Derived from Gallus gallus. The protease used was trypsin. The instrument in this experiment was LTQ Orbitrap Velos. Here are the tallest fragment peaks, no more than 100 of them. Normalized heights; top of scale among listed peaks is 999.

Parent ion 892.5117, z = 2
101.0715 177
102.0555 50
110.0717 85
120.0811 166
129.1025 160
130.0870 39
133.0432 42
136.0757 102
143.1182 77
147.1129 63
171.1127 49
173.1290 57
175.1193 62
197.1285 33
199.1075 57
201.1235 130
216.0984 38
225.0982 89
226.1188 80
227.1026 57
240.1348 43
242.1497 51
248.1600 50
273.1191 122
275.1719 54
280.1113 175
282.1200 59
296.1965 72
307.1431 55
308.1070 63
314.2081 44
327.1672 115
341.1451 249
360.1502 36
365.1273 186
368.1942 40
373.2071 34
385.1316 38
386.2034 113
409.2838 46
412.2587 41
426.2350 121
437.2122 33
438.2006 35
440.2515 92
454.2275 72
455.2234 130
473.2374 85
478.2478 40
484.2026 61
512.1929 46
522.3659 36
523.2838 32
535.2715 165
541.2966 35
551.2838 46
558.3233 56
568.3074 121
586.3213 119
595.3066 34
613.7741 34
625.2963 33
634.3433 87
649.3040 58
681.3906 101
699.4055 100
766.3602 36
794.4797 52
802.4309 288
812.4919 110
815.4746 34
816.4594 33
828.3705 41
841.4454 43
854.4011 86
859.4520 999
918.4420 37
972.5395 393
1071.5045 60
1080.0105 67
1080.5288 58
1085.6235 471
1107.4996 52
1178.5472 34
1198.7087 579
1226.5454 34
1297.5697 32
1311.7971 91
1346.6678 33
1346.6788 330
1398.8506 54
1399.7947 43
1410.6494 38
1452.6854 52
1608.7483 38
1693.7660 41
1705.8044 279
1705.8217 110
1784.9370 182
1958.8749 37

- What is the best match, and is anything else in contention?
  LSGQSIILLGPAVGTETK
Certainty: near certain

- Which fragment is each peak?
  Imm-Q: 101.0715
Imm-E: 102.0555
y1-H2O: 129.1025
y1-NH3: 130.0870
LG-CO internal: 143.1182
y1: 147.1129
LG internal: 171.1127
a2: 173.1290
b2: 201.1235
QS internal: 216.0984
GPA internal: 226.1188
b3-H2O: 240.1348
y2: 248.1600
SGQ internal: 273.1191
SII-H2O internal: 296.1965
SII internal: 314.2081
SGQS internal: 360.1502
b4-H2O: 368.1942
b4: 386.2034
PAVGT internal: 426.2350
b5-H2O: 455.2234
b5: 473.2374
y4: 478.2478
y5: 535.2715
a6: 558.3233
b6-H2O: 568.3074
b6: 586.3213
y6: 634.3433
b7-H2O: 681.3906
b7: 699.4055
b8-H2O: 794.4797
y8: 802.4309
b8: 812.4919
y9-H2O: 841.4454
y9: 859.4520
y10: 972.5395
y11: 1085.6235
y12: 1198.7087
y13: 1311.7971

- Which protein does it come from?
  Retinoic acid induced 1 (RAI1, A0A8V0Z8U7), residues 924 to 941.